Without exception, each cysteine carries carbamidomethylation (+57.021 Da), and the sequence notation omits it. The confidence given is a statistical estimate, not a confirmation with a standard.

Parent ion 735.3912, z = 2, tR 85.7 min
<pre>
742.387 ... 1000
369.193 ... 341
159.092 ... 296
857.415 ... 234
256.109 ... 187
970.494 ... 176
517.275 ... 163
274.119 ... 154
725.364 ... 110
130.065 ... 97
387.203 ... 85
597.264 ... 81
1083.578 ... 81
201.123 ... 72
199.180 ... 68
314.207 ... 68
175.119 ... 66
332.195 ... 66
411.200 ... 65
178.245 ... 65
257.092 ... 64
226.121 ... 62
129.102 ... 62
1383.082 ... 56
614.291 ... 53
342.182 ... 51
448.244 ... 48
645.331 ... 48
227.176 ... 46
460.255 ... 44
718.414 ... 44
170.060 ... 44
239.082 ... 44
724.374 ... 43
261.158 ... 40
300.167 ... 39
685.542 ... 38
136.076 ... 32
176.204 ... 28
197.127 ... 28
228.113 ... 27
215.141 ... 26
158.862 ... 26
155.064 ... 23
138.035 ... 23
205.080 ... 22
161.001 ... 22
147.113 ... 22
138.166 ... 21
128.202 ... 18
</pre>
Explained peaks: 147.113 y1 +K | 261.158 y2 +N | 332.195 y3 +A | 460.255 y4 +Q | 517.275 y5 +G | 645.331 y6 +Q | 742.387 y7 +P | 857.415 y8 +D | 970.494 y9 +I | 1083.578 y10 +L | 274.119 b2 +WS | 387.203 b3 +L | 129.102 y1-H2O | 725.364 y7-NH3 | 256.109 b2-H2O | 369.193 b3-H2O | 199.180 internal LL-CO | 201.123 internal SL | 226.121 internal PQ | 227.176 internal LL | 314.207 internal SLL | 411.200 internal PQGQ | 159.092 W immonium
First choice: WSLLIDPQGQANK [0.99]
Mods: none | Elemental formula: C66H104N18O20 | Monoisotopic mass: 1468.7674 Da | Cleavages seen: 11 of 12 | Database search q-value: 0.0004 | From protein: AAA+ ATPase domain-containing protein (g.20111, A0A1B6F6A7) | Protein positions: 1487-1499 | Residues the ladder does not order: W1-S2

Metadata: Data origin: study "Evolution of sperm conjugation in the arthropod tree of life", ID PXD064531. Conditions of this sample: organism: Lepyronia quadrangularis; material: spermatostyles (pooled from several males); extract: SDS-PAGE gel slice, in-gel tryptic digest; fraction: gel slice 1. Digestion protease: trypsin. Instrument: Orbitrap Fusion Lumos.